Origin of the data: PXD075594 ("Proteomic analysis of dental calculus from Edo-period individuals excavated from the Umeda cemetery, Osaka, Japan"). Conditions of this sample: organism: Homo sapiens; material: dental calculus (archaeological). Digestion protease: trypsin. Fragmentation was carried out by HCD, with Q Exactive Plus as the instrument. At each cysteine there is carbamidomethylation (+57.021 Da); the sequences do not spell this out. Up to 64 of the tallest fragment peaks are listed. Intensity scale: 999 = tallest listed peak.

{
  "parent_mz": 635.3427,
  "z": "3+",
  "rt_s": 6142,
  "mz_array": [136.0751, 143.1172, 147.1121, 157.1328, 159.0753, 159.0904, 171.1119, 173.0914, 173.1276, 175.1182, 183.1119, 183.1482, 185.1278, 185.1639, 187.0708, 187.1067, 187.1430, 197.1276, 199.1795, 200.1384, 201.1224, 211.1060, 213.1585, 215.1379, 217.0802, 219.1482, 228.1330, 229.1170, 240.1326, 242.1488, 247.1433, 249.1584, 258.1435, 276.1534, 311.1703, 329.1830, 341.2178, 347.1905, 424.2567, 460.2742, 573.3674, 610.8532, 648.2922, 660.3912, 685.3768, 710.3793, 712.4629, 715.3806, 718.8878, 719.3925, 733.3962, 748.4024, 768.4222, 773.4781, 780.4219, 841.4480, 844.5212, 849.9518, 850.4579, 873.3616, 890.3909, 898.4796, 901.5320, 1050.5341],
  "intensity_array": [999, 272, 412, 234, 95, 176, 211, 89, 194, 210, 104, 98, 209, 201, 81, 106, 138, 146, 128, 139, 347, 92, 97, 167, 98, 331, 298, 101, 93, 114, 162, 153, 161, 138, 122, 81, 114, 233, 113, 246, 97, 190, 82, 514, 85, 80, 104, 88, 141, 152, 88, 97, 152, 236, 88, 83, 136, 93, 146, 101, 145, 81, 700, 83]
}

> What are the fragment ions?
147.11 y1+ +K, 276.15 y2+ +E, 347.19 y3+ +A, 460.27 y4+ +I, 573.37 y5+ +I, 660.39 y6+ +S, 773.48 y7+ +I, 844.52 y8+ +A, 901.53 y9+ +G, 247.14 b2+ +VF, 648.29 b6+, 890.39 b8+ +QN, 258.14 y2-H2O+, 329.18 y3-H2O+, 873.36 b8-NH3+, 219.15 a2+, 242.15 int LGA

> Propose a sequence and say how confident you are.
VFSENAQNLGAISIIAEK, probability 99%

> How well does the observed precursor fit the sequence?
Compared with the calculated m/z (635.3423), the error amounts to +0.6 ppm.

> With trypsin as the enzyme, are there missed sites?
Zero missed sites.